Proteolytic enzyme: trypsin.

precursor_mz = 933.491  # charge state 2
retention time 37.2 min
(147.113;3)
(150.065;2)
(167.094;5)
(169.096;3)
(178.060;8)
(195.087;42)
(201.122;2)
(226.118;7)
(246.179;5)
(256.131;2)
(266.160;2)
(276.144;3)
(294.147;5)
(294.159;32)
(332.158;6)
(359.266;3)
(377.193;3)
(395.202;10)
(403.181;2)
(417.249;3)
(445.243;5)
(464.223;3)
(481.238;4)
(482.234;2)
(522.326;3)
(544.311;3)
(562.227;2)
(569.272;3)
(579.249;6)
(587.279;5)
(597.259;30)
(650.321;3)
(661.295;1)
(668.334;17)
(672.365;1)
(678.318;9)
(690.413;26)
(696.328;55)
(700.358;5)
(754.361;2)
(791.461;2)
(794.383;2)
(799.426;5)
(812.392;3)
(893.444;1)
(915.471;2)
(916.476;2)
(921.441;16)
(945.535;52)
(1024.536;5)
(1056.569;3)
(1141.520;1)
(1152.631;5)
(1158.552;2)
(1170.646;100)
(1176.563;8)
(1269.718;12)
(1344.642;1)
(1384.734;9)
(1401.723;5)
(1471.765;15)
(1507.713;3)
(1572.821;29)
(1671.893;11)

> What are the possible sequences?
GHVTSDVPQPGTPAYIVK (almost certain)

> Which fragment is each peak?
147.11 y1; 167.09 a2; 169.10 internal PA; 195.09 b2; 201.12 internal VT; 226.12 internal PQ; 246.18 y2; 266.16 a3; 276.14 b3-18; 294.16 b3; 332.16 internal PAY; 359.27 y3; 377.19 b4-18; 395.20 b4; 403.18 internal VTSD; 445.24 internal PAYI; 464.22 b5-18; 481.24 internal PQPGT; 482.23 b5; 522.33 y4; 544.31 internal PAYIV; 579.25 b6-18; 587.28 internal PGTPAY; 597.26 b6; 668.33 a7; 678.32 b7-18; 690.41 y6; 696.33 b7; 754.36 b15^2; 791.46 y7; 893.44 a9; 921.44 b9; 945.54 y9; 1056.57 y10-17; 1152.63 y11-18; 1158.55 b12-18; 1170.65 y11; 1176.56 b12; 1269.72 y12; 1344.64 b14; 1384.73 y13; 1471.77 y14; 1507.71 b15; 1572.82 y15; 1671.89 y16